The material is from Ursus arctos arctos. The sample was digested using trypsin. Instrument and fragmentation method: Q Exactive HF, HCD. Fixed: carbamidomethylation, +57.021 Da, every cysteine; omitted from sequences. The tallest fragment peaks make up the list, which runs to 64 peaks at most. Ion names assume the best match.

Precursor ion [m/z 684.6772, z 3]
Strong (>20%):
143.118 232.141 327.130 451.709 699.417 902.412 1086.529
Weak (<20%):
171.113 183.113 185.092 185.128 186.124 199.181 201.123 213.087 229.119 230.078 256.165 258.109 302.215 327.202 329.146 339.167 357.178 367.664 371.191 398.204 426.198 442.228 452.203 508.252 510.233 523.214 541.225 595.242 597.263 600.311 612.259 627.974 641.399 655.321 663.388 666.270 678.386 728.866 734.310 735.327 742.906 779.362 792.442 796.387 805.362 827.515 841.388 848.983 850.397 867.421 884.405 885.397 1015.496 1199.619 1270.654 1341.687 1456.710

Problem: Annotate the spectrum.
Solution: y2 at 232.141; y4 at 510.233; y5 at 597.263; y6++ at 367.664; y7 at 805.362; y8 at 902.412; y8++ at 451.709; y9 at 1015.496; y9++ at 508.252; y10 at 1086.529; y11 at 1199.619; y11++ at 600.311; y12 at 1270.654; y13 at 1341.687; y14 at 1456.710; y14++ at 728.866; y18+++ at 627.974; b2 at 171.113; y8-H2O at 884.405; a2 at 143.118; int. PD-CO at 185.092; int. AL at 185.128; int. PD at 213.087; int. DN at 230.078; int. AAL at 256.165; int. DAA at 258.109; int. PDN at 327.130; int. AALA at 327.202; int. DNV at 329.146; int. VDAA at 357.178; int. DAAL at 371.191; int. PDNV at 426.198; int. PDNVD at 541.225; int. PDNVDA at 612.259

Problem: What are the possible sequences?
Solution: GIPDNVDAALALPAHSYN[Deamidated]GR
Match confidence: almost certain, 98%